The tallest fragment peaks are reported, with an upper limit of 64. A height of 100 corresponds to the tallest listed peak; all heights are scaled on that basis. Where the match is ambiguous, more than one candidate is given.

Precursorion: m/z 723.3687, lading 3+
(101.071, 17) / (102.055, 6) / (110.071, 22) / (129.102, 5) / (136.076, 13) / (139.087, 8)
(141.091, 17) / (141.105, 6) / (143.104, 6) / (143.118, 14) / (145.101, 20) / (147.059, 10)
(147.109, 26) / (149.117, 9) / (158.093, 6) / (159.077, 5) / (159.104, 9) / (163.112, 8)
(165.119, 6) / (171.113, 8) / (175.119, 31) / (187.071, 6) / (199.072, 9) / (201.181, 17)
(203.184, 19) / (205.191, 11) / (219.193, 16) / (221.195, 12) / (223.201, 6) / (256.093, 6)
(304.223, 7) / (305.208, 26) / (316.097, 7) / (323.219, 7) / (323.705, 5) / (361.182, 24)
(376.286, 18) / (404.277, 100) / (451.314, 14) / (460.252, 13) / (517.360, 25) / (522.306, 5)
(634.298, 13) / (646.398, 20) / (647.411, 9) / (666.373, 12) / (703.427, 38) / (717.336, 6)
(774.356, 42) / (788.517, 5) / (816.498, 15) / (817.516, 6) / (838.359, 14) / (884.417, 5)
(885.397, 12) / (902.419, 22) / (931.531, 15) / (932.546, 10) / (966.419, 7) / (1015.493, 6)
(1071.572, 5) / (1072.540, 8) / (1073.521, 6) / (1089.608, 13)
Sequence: (+304.21)-VIEGLDTGLQGM(+15.99)C(+71.04)VGER (0.90)
Mods: an iTRAQ 8-plex tag on the N-terminus, oxidation on M12 and propionamide on C13 | Monoisotopic mass: 2167.0920 Da | Intensity explained: 49% | Bonds covered: 13 of 16 | Stretches of unproven order: T7-G8, G11-M12, G15-E16
Peak identities: 101.071: imm Q | 102.055: imm E | 158.093: y1-NH3 | 175.119: y1 | 361.182: y3 | 376.286: a1 | 404.277: b1 | 460.252: y4 | 517.360: b2 | 634.298: y5 | 646.398: b3 | 703.427: b4 | 717.336: y6-CH4SO | 774.356: y7-CH4SO | 788.517: a5 | 816.498: b5 | 838.359: y7 | 931.531: b6 | 966.419: y8 | 1015.493: y9-CH4SO | 1089.608: b8

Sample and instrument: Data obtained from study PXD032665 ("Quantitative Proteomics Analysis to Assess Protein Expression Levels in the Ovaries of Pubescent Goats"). This one is from Capra hircus. Recorded for this sample: strain: Anhui white goat; material: ovary; itraq mix: prepubertal and pubertal ovaries. Digestion was done with trypsin. Data acquired on Q Exactive HF.